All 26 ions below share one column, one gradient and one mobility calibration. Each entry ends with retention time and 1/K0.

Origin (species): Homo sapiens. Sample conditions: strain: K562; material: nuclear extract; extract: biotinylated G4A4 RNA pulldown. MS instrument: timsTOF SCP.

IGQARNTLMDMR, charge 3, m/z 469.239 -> 1/K0 0.732, RT 18.5 min
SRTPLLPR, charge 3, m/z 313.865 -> 1/K0 0.671, RT 13.7 min
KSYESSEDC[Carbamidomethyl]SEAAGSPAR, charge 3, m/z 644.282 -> 1/K0 0.894, RT 10.0 min
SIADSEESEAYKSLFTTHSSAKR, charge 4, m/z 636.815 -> 1/K0 0.866, RT 24.1 min
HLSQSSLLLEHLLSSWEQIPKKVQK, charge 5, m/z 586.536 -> 1/K0 0.830, RT 38.8 min
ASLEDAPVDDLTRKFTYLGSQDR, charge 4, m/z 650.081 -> 1/K0 0.888, RT 32.6 min
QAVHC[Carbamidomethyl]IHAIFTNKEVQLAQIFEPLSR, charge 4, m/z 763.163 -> 1/K0 1.005, RT 35.1 min
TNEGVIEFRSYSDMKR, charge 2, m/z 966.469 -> 1/K0 1.138, RT 21.0 min
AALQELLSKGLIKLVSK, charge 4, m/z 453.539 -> 1/K0 0.749, RT 39.1 min
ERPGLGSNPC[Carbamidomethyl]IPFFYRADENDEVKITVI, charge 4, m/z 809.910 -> 1/K0 0.833, RT 37.0 min
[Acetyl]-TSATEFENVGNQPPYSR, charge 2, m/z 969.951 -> 1/K0 1.160, RT 27.5 min
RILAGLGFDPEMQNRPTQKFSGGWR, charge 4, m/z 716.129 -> 1/K0 0.951, RT 27.4 min
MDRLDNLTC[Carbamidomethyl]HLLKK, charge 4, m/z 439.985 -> 1/K0 0.719, RT 22.4 min
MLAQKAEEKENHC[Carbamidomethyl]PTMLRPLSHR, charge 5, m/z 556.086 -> 1/K0 0.870, RT 14.0 min
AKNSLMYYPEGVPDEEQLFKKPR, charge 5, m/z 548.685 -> 1/K0 0.819, RT 26.8 min
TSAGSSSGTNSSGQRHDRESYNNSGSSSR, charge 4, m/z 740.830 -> 1/K0 0.867, RT 5.7 min
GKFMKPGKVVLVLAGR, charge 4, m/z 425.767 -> 1/K0 0.777, RT 20.9 min
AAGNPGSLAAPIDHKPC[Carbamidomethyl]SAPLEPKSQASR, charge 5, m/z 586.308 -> 1/K0 0.918, RT 16.2 min
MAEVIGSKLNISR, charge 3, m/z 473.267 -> 1/K0 0.807, RT 21.1 min
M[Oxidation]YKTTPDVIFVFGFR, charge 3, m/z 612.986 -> 1/K0 0.824, RT 38.9 min
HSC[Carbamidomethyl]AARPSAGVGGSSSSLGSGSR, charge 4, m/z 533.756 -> 1/K0 0.879, RT 9.8 min
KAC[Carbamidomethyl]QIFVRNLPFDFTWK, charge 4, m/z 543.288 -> 1/K0 0.793, RT 35.4 min
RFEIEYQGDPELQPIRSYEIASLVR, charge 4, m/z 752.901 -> 1/K0 0.985, RT 35.0 min
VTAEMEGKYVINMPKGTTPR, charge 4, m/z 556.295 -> 1/K0 0.889, RT 21.2 min
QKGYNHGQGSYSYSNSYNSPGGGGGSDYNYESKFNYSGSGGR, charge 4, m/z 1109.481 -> 1/K0 0.881, RT 19.5 min
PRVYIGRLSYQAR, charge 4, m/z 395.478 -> 1/K0 0.755, RT 18.6 min